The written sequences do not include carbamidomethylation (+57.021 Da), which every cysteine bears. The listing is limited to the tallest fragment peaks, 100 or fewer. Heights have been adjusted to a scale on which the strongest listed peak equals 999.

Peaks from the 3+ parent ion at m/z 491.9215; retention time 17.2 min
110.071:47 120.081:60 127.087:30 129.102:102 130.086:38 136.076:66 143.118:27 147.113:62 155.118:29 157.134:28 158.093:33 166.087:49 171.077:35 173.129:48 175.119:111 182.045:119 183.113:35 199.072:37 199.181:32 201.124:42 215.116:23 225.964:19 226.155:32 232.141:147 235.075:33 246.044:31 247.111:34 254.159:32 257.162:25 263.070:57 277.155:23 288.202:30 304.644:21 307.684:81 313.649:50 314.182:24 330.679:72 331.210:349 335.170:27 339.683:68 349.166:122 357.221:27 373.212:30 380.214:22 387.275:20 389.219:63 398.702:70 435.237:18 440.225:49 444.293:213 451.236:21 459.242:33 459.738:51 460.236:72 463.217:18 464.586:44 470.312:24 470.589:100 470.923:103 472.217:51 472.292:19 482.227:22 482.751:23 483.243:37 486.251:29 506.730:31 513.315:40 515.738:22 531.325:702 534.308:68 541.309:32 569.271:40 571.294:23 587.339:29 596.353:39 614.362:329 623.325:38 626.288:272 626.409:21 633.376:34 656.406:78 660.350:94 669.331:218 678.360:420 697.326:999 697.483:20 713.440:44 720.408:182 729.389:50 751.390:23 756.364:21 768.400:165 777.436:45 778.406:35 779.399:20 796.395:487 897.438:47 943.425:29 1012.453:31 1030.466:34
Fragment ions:
- y1, 175.119
- y2, 232.141
- y3, 331.210
- y4, 444.293
- y5, 531.325
- y6, 678.360
- y6++, 339.683
- y7, 777.436
- y7++, 389.219
- b2, 254.159
- b4, 440.225
- b5, 569.271
- b6, 626.288
- b6++, 313.649
- b7, 697.326
- b7++, 349.166
- b8, 796.395
- b8++, 398.702
- b9, 943.425
- b9++, 472.217
- b10, 1030.466
- b10++, 515.738
- y1-NH3, 158.093
- y2-NH3, 215.116
- y3-NH3, 314.182
- y5-H2O, 513.315
- y5-H2O++, 257.162
- y6-CH4SO, 614.362
- y6-H2O, 660.350
- y6-CH4SO++, 307.684
- y6-H2O++, 330.679
- y7-CH4SO++, 357.221
- y7-H2O++, 380.214
- b6-H2O++, 304.644
- b9-H2O++, 463.217
- b10-H2O, 1012.453
- b10-H2O++, 506.730
- a7, 669.331
- a8, 768.400
- parent-CH4SO+++, 470.589
- parent-NH3+++, 486.251
- int(SL-CO), 173.129
- int(SL-H2O), 183.113
- int(SL), 201.124
- int(M(ox)S), 235.075
- int(VM(ox)), 247.111
- parent-CH4SO+++ 13C, 470.923
Candidate sequences:
1. RPGEEGAVM(ox)SLVGR - very strong, 99%
PTMs: oxidation on M9; Theoretical neutral mass: 1472.7406 Da; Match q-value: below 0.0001; Order not fixed by the main ion series: R1-P2, G3-E4

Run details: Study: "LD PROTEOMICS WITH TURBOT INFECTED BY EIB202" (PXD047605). This sample is of Scophthalmus maximus origin. Conditions of this sample: material: liver lipid droplets; time: 48 hours post-injection; treatment: PBS injection (control). Proteolytic enzyme: trypsin. Note that the data were acquired on Q Exactive HF with HCD fragmentation.